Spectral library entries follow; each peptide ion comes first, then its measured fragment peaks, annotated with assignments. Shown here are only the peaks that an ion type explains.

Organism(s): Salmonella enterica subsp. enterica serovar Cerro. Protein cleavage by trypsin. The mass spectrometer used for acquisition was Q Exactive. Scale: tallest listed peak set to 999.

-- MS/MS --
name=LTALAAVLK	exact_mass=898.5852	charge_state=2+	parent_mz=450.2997
[72.08 16] "V immonium"
[74.06 43] "T immonium"
[84.08 19] "K-NH3 immonium"
[86.10 999] "L/I immonium"
[129.10 51] "y(1)-H2O"
[145.10 23] "TA-CO internal"
[147.11 78] "y(1)"
[157.13 50] "AL-CO internal"
[173.09 47] "TA internal"
[185.13 43] "AL internal"
[187.14 368] "a(2)"
[197.13 153] "b(2)-H2O"
[215.14 134] "b(2)"
[242.15 64] "AAV internal"
[242.19 14] "y(2)-H2O"
[256.17 80] "ALA internal"
[260.20 97] "y(2)"
[268.16 86] "b(3)-H2O"
[286.18 19] "b(3)"
[327.20 111] "ALAA internal"
[355.23 51] "LAAV internal"
[357.21 17] "TALA internal"
[359.27 48] "y(3)"
[430.30 57] "y(4)"
[501.34 111] "y(5)"
[614.42 48] "y(6)"
Est. probability: 0.99

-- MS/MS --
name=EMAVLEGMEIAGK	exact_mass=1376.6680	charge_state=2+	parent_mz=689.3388
[102.06 278] "a(1)"
[104.05 197] "M immonium"
[129.10 643] "y(1)-H2O"
[130.09 314] "y(1)-NH3"
[143.12 412] "AV-CO internal"
[147.11 480] "y(1)"
[157.13 181] "IA-CO internal"
[171.11 312] "AV internal"
[185.13 183] "IA internal"
[185.16 210] "VL-CO internal"
[186.12 145] "y(2)-H2O"
[203.09 163] "MA internal"
[204.13 418] "y(2)"
[213.16 164] "VL internal"
[215.14 333] "LE-CO internal"
[233.10 931] "a(2)"
[242.15 190] "IAG internal"
[243.08 274] "b(2)-H2O"
[243.13 304] "LE internal"
[261.09 954] "b(2)"
[275.17 782] "y(3)"
[300.16 197] "LEG internal"
[302.15 151] "MAV internal"
[314.12 618] "b(3)-H2O"
[318.11 284] "EGM internal"
[332.13 814] "b(3)"
[388.25 360] "y(4)"
[413.18 306] "b(4)-H2O"
[431.19 289] "b(4)"
[517.30 171] "y(5)"
[705.36 770] "y(7)"
[834.40 671] "y(8)"
[947.49 999] "y(9)"
[1046.56 272] "y(10)"
[1117.58 245] "y(11)"
Est. probability: 0.99

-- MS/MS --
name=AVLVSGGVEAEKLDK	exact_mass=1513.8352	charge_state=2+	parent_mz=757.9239
[129.10 411] "y(1)-H2O"
[130.09 87] "y(1)-NH3"
[143.12 430] "a(2)"
[147.11 180] "y(1)"
[171.11 993] "b(2)"
[185.16 440] "VL-CO internal"
[187.11 38] "VS internal"
[202.08 32] "SGG internal"
[213.16 167] "VL internal"
[229.12 28] "VE internal"
[240.13 27] "EK-H2O internal"
[258.14 94] "EK internal"
[262.14 105] "y(2)"
[284.20 999] "b(3)"
[300.19 96] "LVS internal"
[301.15 46] "VSGG internal"
[355.27 73] "a(4)"
[357.21 29] "y(3)-H2O"
[371.23 43] "EKL internal"
[375.22 91] "y(3)"
[383.26 131] "b(4)"
[458.23 28] "EAEK internal"
[470.29 28] "b(5)"
[503.32 189] "y(4)"
[523.28 33] "y(10) 2+"
[566.79 129] "y(11) 2+"
[616.33 155] "y(12) 2+"
[632.36 91] "y(5)"
[672.87 31] "y(13) 2+"
[703.40 147] "y(6)"
[832.44 138] "y(7)"
[931.51 75] "y(8)"
[970.51 36] "y(9)-H2O"
[988.52 115] "y(9)"
[1045.55 337] "y(10)"
[1114.58 68] "y(11)-H2O"
[1132.58 891] "y(11)"
[1231.65 277] "y(12)"
[1344.72 88] "y(13)"
Est. probability: 0.99

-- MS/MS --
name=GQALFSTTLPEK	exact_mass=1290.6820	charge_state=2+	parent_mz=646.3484
[101.07 62] "Q immonium"
[120.08 212] "F immonium"
[129.10 61] "y(1)-H2O"
[130.09 30] "y(1)-NH3"
[147.11 138] "y(1)"
[157.13 106] "AL-CO internal"
[158.09 30] "a(2)"
[169.06 408] "b(2)-NH3"
[185.13 69] "AL internal"
[186.09 999] "b(2)"
[199.11 32] "PE-CO internal"
[227.10 127] "PE internal"
[235.11 26] "FS internal"
[240.10 60] "b(3)-NH3"
[257.12 925] "b(3)"
[276.15 84] "y(2)"
[332.20 21] "ALF internal"
[342.21 61] "a(4)"
[353.18 22] "b(4)-NH3"
[355.20 34] "y(3)-H2O"
[370.21 32] "b(4)"
[373.21 894] "y(3)"
[403.22 18] "STTL internal"
[486.29 107] "y(4)"
[587.34 94] "y(5)"
[688.39 91] "y(6)"
[775.42 280] "y(7)"
[922.49 359] "y(8)"
[1035.57 148] "y(9)"
[1106.60 137] "y(10)"
Est. probability: 0.99